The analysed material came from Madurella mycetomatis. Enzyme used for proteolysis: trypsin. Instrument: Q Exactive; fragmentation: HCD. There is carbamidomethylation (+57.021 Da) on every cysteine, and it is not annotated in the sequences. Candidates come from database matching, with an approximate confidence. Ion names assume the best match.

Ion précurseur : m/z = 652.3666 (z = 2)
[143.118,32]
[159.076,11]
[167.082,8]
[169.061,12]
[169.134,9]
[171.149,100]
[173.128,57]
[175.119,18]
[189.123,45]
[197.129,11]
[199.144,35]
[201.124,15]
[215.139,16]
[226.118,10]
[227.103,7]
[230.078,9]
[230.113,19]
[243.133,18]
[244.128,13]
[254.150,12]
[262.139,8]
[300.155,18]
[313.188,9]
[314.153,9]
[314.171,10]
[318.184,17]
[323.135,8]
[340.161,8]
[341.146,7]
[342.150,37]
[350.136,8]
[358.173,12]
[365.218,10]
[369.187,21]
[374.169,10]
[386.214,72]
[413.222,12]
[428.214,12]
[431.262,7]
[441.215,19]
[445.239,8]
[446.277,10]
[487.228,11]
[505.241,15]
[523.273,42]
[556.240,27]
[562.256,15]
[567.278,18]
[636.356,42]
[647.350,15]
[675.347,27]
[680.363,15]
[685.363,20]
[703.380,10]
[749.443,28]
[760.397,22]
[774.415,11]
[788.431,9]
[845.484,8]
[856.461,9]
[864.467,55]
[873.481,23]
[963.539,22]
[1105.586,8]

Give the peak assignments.
mz,ion
189.12,y2
1105.59,y10
199.14,b2
313.19,b3
428.21,b4
703.38,b6
760.40,b7
873.48,b8
300.16,y3-H2O
685.36,b6-H2O
856.46,b8-NH3
171.15,a2
845.48,a8
318.18,internal FGI
358.17,internal NDK
431.26,internal FGII
446.28,internal KFGI
505.24,internal NDKF

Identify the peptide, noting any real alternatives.
VVNDKFGIIEGL, 99%

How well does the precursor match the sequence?
The calculated m/z comes out at 652.3665, for an error of +0.2 ppm.